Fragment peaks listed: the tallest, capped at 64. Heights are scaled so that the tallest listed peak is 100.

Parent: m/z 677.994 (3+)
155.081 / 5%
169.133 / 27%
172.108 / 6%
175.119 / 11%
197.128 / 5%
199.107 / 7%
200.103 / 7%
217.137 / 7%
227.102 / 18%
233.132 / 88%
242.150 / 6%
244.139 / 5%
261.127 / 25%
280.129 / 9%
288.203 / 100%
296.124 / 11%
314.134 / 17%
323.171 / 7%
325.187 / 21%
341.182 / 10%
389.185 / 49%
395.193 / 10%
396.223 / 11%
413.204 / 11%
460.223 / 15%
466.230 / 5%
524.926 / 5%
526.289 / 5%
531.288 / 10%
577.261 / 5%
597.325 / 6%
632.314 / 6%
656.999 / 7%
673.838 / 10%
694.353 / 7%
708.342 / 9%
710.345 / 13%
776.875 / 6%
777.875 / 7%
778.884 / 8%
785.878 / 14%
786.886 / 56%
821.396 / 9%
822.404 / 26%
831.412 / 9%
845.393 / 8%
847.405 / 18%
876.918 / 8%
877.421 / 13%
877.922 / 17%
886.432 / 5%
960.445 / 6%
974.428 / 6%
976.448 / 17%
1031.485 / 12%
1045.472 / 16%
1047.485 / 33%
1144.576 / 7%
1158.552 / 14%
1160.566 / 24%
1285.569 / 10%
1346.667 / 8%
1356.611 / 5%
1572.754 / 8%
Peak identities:
* 175.119 = y(1) +R
* 288.203 = y(2) +L
* 531.288 = y(4) +QD
* 694.353 = y(5) +Y
* 847.405 = y(6) +H[Oxidation]
* 976.448 = y(7) +E
* 1047.485 = y(8) +A
* 1160.566 = y(9) +L
* 1346.667 = y(11) +SV
* 673.838 = y(11)^2
* 1572.754 = y(13) +PE
* 786.886 = y(13)^2
* 822.404 = y(14)^2 +A
* 886.432 = y(15)^2 +Q
* 261.127 = b(2) +M[Oxidation]L
* 389.185 = b(3) +Q
* 460.223 = b(4) +A
* 777.875 = y(13)-18^2
* 877.421 = y(15)-18^2
* 877.922 = y(15)-17^2
* 197.128 = b(2)-64
* 325.187 = b(3)-64
* 396.223 = b(4)-64
* 233.132 = a(2)
* 172.108 = internal QA-28
* 199.107 = internal PE-28
* 200.103 = internal QA
* 227.102 = internal PE
* 242.150 = internal LQ
* 296.124 = internal PES-18
* 314.134 = internal PES
* 413.204 = internal PESV
* 526.289 = internal PESVL
* 597.325 = internal PESVLA
Call: M[Oxidation]LQAPESVLAEH[Oxidation]YQDLR (70%); else other (30%)
Measured neutral mass: 2030.960 Da

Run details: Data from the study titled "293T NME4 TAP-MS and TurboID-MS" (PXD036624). This sample is of Homo sapiens origin. Experimental condition: strain: HEK293T; material: cells; treatment: bait: NME4. The proteins had been digested by trypsin. Acquisition: HCD on Q Exactive HF.